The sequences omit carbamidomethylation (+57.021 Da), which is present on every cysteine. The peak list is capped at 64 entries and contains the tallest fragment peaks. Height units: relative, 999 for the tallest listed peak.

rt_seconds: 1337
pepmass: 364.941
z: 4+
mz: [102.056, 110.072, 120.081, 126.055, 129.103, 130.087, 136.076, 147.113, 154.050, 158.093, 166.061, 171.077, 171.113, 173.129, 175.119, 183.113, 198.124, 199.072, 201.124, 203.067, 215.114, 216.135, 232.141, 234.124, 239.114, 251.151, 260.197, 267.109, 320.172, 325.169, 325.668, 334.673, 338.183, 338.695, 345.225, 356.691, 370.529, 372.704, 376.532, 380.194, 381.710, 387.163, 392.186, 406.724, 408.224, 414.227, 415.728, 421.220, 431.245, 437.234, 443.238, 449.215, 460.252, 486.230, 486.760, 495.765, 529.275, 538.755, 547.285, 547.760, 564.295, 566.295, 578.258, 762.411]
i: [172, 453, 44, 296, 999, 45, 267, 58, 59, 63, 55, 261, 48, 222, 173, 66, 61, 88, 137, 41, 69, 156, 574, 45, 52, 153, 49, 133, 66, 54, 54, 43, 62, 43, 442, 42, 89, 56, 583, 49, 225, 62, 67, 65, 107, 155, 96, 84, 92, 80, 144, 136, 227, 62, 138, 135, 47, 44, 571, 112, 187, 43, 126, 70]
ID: ESLHEVSKSDLGR - secure, 99%
Modified residues: none
Chemical formula: C60H101N19O23
Theoretical neutral mass: 1455.7318 Da
Explained intensity: 66%
Measured neutral mass: 1455.735 Da
Residues the ladder does not order: S7-K8
Fragment assignments:
102.056: a1
110.072: Imm-H
158.093: y1-NH3
171.113: int LG
173.129: int SL-CO
175.119: y1
183.113: int SL-H2O
198.124: int SK-H2O
199.072: b2-H2O
201.124: int SL
203.067: int SD
215.114: y2-NH3
216.135: int SK
232.141: y2
239.114: int HE-CO
251.151: int LH
267.109: int HE
320.172: int SLH-H2O
338.183: int SLH
345.225: y3
372.704: y7-H2O++
376.532: y10+++
380.194: int LHE
381.710: y7++
414.227: y11+++
431.245: y8++
443.238: y12+++
449.215: b4-H2O
460.252: y4
486.760: y9-H2O++
495.765: y9++
529.275: y5-H2O
547.285: y5
547.760: b10-H2O++
564.295: y10++
578.258: b5-H2O
762.411: y7

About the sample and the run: Organism(s): Homo sapiens. Recorded for this sample: strain: K562; material: cytoplasmic fraction; extract: total protein; method: nanoLC-MS/MS Q Exactive Plus, data-dependent. Peptides were produced with trypsin as the protease. Fragmentation was done with HCD.